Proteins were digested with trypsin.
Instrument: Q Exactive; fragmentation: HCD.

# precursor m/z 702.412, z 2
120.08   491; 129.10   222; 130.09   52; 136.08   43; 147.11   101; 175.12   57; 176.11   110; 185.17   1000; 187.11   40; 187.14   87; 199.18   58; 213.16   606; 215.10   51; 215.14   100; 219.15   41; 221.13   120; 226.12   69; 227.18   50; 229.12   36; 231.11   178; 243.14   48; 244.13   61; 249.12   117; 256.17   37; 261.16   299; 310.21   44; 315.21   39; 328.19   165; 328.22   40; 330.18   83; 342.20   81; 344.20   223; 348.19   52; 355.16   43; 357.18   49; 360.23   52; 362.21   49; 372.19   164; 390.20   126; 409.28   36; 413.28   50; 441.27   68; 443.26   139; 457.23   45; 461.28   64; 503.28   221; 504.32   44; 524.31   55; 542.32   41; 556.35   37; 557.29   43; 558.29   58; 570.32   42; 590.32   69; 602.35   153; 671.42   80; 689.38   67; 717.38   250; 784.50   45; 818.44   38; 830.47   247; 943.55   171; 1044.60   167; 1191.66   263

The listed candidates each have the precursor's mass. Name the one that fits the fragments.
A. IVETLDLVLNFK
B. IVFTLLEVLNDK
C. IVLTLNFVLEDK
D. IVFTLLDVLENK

Pick D, IVFTLLDVLENK.

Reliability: confident, 99%
Marked peaks:
y1+ +K 147.11
y2+ +N 261.16
y3+ +E 390.20
y4+ +L 503.28
y5+ +V 602.35
y6+ +D 717.38
y7+ +L 830.47
y8+ +L 943.55
y9+ +T 1044.60
y10+ +F 1191.66
b2+ +IV 213.16
b3+ +F 360.23
b4+ +T 461.28
y1-H2O+ 129.10
y1-NH3+ 130.09
y2-NH3+ 244.13
y3-H2O+ 372.19
b4-H2O+ 443.26
b5-H2O+ 556.35
a2+ 185.17
internal DV-CO 187.11
internal TL-CO 187.14
internal LL-CO 199.18
internal DV 215.10
internal TL 215.14
internal FT-CO 221.13
internal LL 227.18
internal LD 229.12
internal FT-H2O 231.11
internal LE 243.14
internal FT 249.12
internal TLL-H2O 310.21
internal LDV 328.19
internal TLL 328.22
internal VFT-H2O 330.18
internal LLD 342.20
internal FTL-H2O 344.20
internal VFT 348.19
internal LEN 357.18
internal FTL 362.21
internal LLDV 441.27
internal DVLE 457.23
F immonium 120.08